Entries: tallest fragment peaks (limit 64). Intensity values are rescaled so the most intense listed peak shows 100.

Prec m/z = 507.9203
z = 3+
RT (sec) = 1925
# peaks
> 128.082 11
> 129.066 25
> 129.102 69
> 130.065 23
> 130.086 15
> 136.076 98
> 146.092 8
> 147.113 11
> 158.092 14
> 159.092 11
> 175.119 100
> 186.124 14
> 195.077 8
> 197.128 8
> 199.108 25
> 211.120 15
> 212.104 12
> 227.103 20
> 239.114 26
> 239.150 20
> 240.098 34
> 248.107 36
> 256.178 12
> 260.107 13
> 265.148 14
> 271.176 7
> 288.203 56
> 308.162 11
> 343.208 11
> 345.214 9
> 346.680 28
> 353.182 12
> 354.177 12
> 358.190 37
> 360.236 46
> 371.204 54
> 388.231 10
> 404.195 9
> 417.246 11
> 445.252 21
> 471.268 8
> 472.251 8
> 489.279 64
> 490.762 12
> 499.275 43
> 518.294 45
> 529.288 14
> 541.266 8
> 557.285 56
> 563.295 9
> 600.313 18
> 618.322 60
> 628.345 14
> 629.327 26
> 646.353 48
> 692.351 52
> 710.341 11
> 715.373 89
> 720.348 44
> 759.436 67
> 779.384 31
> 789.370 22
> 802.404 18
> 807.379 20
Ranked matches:
1. VRDWYSPEEGKR (prob. 99%)
Modified residues: none; Chemical formula: C67H100N20O21; Calculated mass: 1520.7372 Da; Precursor error: +1.2 ppm; Cleavages seen: 9 of 11; Organism: Treponema denticola
Matched peaks: 136.076 (imm. Y), 158.092 (y1-NH3), 159.092 (imm. W), 175.119 (y1), 186.124 (int GK), 199.108 (int PE-CO), 227.103 (int PE), 239.150 (b2-NH3), 256.178 (b2), 343.208 (a3), 354.177 (b3-NH3), 358.190 (y6 2+), 360.236 (y3), 371.204 (b3), 404.195 (b6 2+), 471.268 (y4-H2O), 472.251 (y4-NH3), 489.279 (y4), 529.288 (a4), 541.266 (int PEEGK), 557.285 (b4), 600.313 (y5-H2O), 618.322 (y5), 692.351 (a5), 715.373 (y6), 720.348 (b5), 779.384 (a6), 789.370 (b6-H2O), 802.404 (y7), 807.379 (b6)

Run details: The sample was obtained from Treponema denticola ATCC 35405. Sample details: strain: ATCC 35405. The digest was prepared with trypsin. Fragment spectra were generated by HCD and measured on Q Exactive.